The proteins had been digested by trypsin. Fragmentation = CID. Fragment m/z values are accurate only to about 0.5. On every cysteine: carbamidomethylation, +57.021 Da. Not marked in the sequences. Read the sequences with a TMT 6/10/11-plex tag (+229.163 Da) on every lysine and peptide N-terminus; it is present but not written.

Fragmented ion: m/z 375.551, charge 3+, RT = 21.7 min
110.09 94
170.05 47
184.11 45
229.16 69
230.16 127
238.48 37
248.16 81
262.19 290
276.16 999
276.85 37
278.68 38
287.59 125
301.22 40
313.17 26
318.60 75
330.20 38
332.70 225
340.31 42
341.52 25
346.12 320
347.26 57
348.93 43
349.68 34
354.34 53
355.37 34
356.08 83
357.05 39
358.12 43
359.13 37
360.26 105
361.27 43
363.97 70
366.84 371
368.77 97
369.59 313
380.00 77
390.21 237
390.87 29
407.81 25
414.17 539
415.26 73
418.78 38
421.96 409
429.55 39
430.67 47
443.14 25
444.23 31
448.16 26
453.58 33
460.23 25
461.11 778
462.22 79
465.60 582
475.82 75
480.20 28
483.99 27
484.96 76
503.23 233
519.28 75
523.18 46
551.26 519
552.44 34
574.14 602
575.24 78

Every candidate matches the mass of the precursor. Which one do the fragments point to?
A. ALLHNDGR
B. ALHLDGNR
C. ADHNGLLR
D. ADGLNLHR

Choice B (ALHLDGNR).

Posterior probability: 99%
Identified fragments: 110.09 = H immonium | 276.16 = b3++ | 287.59 = y5++ | 301.22 = b1 | 332.70 = b4++ | 346.12 = y3 | 356.08 = y6++ | 369.59 = p-H2O+++ | 390.21 = b5++ | 414.17 = b2 | 415.26 = b2 isotope | 461.11 = y4 | 462.22 = y4 isotope | 551.26 = b3 | 552.44 = b3 isotope | 574.14 = y5 | 575.24 = y5 isotope